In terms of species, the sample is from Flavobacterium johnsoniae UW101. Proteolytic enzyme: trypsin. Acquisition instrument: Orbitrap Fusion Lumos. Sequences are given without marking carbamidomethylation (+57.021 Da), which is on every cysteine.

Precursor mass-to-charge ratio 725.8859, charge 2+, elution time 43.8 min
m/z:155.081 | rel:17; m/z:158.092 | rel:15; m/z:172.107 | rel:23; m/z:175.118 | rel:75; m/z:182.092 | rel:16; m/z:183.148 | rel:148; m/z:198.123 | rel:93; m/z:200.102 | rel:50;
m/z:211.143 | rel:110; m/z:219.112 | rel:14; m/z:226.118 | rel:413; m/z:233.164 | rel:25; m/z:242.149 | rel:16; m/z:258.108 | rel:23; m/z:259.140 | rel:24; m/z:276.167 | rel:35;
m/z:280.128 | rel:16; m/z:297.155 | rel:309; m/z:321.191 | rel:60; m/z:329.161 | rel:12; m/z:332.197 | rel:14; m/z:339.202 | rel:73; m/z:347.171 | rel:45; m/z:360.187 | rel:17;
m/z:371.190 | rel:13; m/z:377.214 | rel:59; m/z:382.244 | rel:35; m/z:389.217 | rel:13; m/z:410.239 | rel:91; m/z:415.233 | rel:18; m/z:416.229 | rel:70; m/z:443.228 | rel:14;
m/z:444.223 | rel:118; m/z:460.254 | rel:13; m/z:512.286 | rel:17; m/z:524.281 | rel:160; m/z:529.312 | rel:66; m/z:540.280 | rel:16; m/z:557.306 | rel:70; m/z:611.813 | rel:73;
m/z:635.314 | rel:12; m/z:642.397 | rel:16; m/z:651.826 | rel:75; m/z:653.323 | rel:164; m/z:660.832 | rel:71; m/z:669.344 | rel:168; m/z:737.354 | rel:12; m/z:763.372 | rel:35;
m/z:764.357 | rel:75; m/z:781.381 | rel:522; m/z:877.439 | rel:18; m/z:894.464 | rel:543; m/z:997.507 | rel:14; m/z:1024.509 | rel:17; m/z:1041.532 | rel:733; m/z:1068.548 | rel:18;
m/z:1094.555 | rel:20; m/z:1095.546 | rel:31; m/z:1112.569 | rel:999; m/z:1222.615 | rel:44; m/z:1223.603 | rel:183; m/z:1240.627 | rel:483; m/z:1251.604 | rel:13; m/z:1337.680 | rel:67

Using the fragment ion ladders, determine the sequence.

A precursor at m/z 725.8859 with charge 2+ means a neutral mass of 1449.757 Da.

y series (read from the C-terminus; start 19.018, water plus a proton):
y1 175.118: +156.100 = R
y2 276.167: +101.049 = T
y3 377.214: +101.047 = T
y4 524.281: +147.067 = F
y5 653.323: +129.042 = E
y6 781.381: +128.058 = Q
y7 894.464: +113.083 = L/I
y8 1041.532: +147.068 = F
y9 1112.569: +71.037 = A
y10 1240.627: +128.058 = Q
y11 1337.680: +97.053 = P
End of the y ladder to MH+: 113.08 = L/I

The b series goes from the N-terminus, and its starting value is a proton (1.007):
b2 211.143: +210.136 = a gap, perhaps L/I + P
b3 339.202: +128.059 = Q
b4 410.239: +71.037 = A
b5 557.306: +147.067 = F

Spectrum assigned to LPQAFIQEFTTR (calc. 1449.762 Da). The mass differences alone cannot distinguish L from I.

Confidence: 99%
Explained peaks:
mz,ion
175.118,y1
276.167,y2
377.214,y3
524.281,y4
653.323,y5
781.381,y6
894.464,y7
1041.532,y8
1112.569,y9
1240.627,y10
1337.680,y11
669.344,y11(2+)
211.143,b2
339.202,b3
410.239,b4
557.306,b5
158.092,y1-NH3
259.140,y2-NH3
360.187,y3-NH3
635.314,y5-H2O
763.372,y6-H2O
764.357,y6-NH3
877.439,y7-NH3
1024.509,y8-NH3
1094.555,y9-H2O
1095.546,y9-NH3
1222.615,y10-H2O
1223.603,y10-NH3
611.813,y10-H2O(2+)
660.832,y11-NH3(2+)
321.191,b3-H2O
540.280,b5-NH3
183.148,a2
382.244,a4
529.312,a5
172.107,int. QA-CO
198.123,int. PQ-CO
200.102,int. QA
219.112,int. AF
226.118,int. PQ
242.149,int. IQ
258.108,int. QE
297.155,int. PQA
332.197,int. AFI
347.171,int. QAF
371.190,int. IQE
389.217,int. FIQ
444.223,int. PQAF
460.254,int. QAFI